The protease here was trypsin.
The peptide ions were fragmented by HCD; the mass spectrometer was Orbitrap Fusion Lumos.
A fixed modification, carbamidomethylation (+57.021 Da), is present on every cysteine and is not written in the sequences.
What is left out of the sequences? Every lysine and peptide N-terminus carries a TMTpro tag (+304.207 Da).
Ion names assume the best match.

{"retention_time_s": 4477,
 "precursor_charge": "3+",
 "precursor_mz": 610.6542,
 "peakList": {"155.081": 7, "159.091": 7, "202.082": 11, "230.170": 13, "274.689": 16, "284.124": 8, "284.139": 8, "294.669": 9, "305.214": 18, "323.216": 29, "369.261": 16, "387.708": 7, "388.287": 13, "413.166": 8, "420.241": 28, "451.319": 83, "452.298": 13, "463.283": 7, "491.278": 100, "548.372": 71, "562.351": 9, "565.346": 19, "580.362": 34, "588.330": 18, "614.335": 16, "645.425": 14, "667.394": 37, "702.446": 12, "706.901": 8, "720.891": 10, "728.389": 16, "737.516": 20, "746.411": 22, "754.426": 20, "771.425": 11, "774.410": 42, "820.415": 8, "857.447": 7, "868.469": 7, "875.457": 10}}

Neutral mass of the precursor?
Mass (neutral) 1828.941 Da, computed as (m/z − 1.00728) × 3.

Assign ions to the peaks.
451.319 (y1), 580.362 (y2), 667.394 (y3), 754.426 (y4), 868.469 (y5), 420.241 (b1), 491.278 (b2), 588.330 (b3), 774.410 (b4), 875.457 (b5), 562.351 (y2-H2O), 857.447 (b5-H2O), 463.283 (a2), 746.411 (a4), 202.082 (SN internal), 284.139 (PW internal), 159.091 (immonium W), 305.214 (tag ion)

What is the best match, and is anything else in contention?
1) DAPWTSNSSEK (confidence 0.99)

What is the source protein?
Vigilin (Hdlbp, Q8VDJ3), residues 1230 to 1240.

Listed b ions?
b1, b2, b3, b4 and b5.

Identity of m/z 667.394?
The ion y3 gives the peak at m/z 667.394; it corresponds to the last 3 residues (SEK), charge 1+.